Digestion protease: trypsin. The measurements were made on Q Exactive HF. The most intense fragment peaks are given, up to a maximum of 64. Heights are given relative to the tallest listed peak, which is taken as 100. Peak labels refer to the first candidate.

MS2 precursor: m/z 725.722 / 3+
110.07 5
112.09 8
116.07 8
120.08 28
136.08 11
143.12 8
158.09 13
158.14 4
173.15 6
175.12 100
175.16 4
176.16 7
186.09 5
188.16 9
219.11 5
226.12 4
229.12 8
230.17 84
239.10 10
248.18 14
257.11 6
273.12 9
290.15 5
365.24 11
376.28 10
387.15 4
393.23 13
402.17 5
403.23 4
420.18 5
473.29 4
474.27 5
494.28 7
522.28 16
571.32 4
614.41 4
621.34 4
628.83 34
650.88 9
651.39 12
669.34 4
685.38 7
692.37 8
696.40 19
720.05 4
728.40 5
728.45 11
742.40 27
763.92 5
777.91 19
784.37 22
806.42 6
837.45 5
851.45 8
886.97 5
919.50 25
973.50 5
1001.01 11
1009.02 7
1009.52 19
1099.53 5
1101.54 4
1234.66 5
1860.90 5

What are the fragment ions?
- R-NH3 immonium, 112.09
- F immonium, 120.08
- Y immonium, 136.08
- y1-NH3, 158.09
- y1, 175.12
- internal NA, 186.09
- internal AF, 219.11
- internal DL, 229.12
- cleaved tag, 230.17
- y2-NH3, 273.12
- y2, 290.15
- a1, 365.24
- b1, 393.23
- y3, 403.23
- internal DK(tmt), 473.29
- y4, 474.27
- a2, 494.28
- b2, 522.28
- b5++, 571.32
- y5, 621.34
- b6++, 628.83
- b3, 669.34
- b7++, 685.38
- y6, 692.37
- y10++, 696.40
- precursor-NH3+++, 720.05
- b8++, 742.40
- b9++, 777.91
- b4, 784.37
- y7, 806.42
- b10++, 851.45
- b11++, 886.97
- y8, 919.50

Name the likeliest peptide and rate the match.
1. (tmt)-YEFDK(tmt)DLNAFALDR, almost certain, 99%

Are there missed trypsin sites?
n = 1; after K5.